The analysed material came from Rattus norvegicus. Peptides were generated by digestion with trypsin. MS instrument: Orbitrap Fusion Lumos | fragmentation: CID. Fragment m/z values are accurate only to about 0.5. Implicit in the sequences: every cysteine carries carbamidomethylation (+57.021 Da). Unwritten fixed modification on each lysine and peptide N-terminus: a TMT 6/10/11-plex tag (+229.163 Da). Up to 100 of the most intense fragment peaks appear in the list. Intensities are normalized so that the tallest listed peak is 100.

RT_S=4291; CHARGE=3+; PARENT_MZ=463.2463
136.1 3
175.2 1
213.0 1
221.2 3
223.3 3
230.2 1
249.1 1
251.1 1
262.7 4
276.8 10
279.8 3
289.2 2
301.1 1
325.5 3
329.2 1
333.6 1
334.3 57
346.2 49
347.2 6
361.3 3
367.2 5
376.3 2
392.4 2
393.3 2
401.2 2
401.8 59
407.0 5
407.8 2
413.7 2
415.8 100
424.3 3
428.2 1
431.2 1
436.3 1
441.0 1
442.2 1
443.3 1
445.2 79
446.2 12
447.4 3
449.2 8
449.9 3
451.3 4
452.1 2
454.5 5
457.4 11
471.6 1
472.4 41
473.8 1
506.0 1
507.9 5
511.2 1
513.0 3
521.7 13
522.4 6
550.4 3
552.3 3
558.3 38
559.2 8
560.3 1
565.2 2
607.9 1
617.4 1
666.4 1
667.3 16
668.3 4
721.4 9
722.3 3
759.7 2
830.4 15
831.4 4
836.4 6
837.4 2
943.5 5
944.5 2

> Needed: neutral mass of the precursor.
It is 1386.717 Da, since (m/z − 1.00728) × 3 gives that value.

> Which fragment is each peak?
346.2	y3 +GNR
445.2	y4 +V
223.3	y4++
558.3	y5 +L
279.8	y5++
721.4	y6 +Y
361.3	y6++
836.4	y7 +D
367.2	b1 +H
424.3	b2 +G
552.3	b3 +Q
276.8	b3++
667.3	b4 +D
334.3	b4++
830.4	b5 +Y
415.8	b5++
943.5	b6 +L
472.4	b6++
521.7	b7++ +V
550.4	b8++ +G
457.4	precursor-H2O+++
136.1	immonium Y
446.2	y4 isotope
559.2	y5 isotope
668.3	b4 isotope
722.3	y6 isotope
831.4	b5 isotope
837.4	y7 isotope
944.5	b6 isotope

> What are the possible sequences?
1. HGQDYLVGNR 99%

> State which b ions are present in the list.
b1, b2, b3, b4, b5, b6, b7 and b8.

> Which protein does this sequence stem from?
Glutathione S-transferase alpha-1 (Gsta1, P00502), residues 143 to 152; it is shared, with other genes numbering 4.